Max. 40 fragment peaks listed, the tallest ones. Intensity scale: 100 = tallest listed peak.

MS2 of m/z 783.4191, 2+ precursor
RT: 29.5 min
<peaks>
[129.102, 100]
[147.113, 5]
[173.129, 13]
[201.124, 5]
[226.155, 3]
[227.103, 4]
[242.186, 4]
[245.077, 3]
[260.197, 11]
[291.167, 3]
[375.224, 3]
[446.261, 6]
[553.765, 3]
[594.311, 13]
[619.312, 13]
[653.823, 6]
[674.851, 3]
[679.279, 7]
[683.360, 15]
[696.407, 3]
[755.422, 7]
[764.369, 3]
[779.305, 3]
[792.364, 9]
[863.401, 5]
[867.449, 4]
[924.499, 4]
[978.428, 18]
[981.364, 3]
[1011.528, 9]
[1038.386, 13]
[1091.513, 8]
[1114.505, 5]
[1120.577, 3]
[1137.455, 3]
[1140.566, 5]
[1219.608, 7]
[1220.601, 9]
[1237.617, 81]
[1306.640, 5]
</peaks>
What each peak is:
y1+ +K: 147.113
y2+ +L: 260.197
y3+ +D: 375.224
y4+ +A: 446.261
y6+ +HI: 696.407
y9+ +GGN: 924.499
y10+ +S: 1011.528
y11+ +E: 1140.566
y12+ +P: 1237.617
y12++: 619.312
y13++ +K: 683.360
b2+ +SL: 201.124
b11+: 1120.577
b13+ +AD: 1306.640
b13++: 653.823
y1-H2O+: 129.102
y2-H2O+: 242.186
y12-H2O+: 1219.608
y12-NH3+: 1220.601
y13-NH3++: 674.851
a2+: 173.129
internal KP: 226.155
internal PE: 227.103
Interpretation: SLKPESGGNHIADLK
Confidence: 99%
Runners-up: none
Error: +1.7 ppm
Backbone bonds with an ion: 10 of 14
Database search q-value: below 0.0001
Organism: Mus musculus
Order not shown by the fragments: S1-L2, G7-N9, H10-I11

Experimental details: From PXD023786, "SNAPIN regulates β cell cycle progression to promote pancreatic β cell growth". Sampled organism(s): Mus musculus. Sample conditions: strain: Min6; material: pancreatic beta cell line cells; treatment: anti-Flag pull-down; extract: Flag immunoprecipitation eluate. Proteins were subjected to digestion with trypsin. The measurements used Orbitrap Fusion Lumos as the mass spectrometer and HCD for fragmentation.